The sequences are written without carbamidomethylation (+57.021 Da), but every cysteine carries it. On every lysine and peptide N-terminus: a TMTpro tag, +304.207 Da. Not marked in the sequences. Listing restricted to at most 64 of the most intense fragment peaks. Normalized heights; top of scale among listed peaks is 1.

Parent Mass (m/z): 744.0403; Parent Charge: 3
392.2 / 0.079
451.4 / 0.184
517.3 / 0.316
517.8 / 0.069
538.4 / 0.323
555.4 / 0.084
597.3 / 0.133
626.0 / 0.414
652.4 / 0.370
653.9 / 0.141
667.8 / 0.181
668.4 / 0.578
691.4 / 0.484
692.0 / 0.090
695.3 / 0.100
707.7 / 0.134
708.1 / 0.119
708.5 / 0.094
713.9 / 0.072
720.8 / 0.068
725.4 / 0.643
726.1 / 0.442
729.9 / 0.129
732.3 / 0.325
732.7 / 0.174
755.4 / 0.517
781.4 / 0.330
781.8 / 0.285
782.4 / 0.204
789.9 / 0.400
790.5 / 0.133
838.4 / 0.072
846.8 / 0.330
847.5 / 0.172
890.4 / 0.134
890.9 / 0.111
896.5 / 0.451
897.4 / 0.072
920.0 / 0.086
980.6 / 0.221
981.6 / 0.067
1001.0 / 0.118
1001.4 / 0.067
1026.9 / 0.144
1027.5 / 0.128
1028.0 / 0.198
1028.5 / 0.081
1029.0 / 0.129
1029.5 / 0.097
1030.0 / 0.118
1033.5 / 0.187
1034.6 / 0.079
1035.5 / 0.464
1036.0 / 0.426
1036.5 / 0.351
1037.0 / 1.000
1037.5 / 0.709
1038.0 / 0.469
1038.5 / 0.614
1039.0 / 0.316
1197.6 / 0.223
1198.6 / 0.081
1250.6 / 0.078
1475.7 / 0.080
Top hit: SYISPQGCHDENSK
How sure: near certain
Modified residues: only the fixed ones; Chemical formula: C82[13C]14H150N22[15N]4O32S; Monoisotopic mass: 2229.0981 Da; Mass error: +0.4 ppm; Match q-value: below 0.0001; Protein match: ABC transporter (Iron.B12.siderophore.hemin), periplasmic substrate-binding component (KY5_0613c, A0A291Q1L7); Position in protein: 166-179; Species: Streptomyces formicae; Residues whose order the peaks leave open: P5-Q6
Fragment ions:
- 392.2: b1
- 451.4: y1
- 517.3: y6++
- 538.4: y2
- 555.4: b2
- 597.3: y7++
- 626.0: y8++
- 652.4: y3
- 667.8: b9++
- 725.4: b10++
- 755.4: b4
- 781.4: y4
- 781.8: y11++
- 789.9: b11++
- 846.8: b12++
- 890.4: b13++
- 896.5: y5
- 897.4: y5 13C
- 920.0: y13++
- 980.6: b6
- 981.6: b6 13C
- 1033.5: y6
- 1034.6: y6 13C
- 1037.5: b7
- 1197.6: b8
- 1198.6: b8 13C
- 1250.6: y8
- 1475.7: y10

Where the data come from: The sample was obtained from Streptomyces formicae. The sample: material: whole-cell biomass; medium: SFM agar; time: 5 days growth. Protease for the digest: trypsin. Instrument: Orbitrap Eclipse (fragmentation by CID). Fragments were measured at unit resolution, so match them within 0.5 m/z.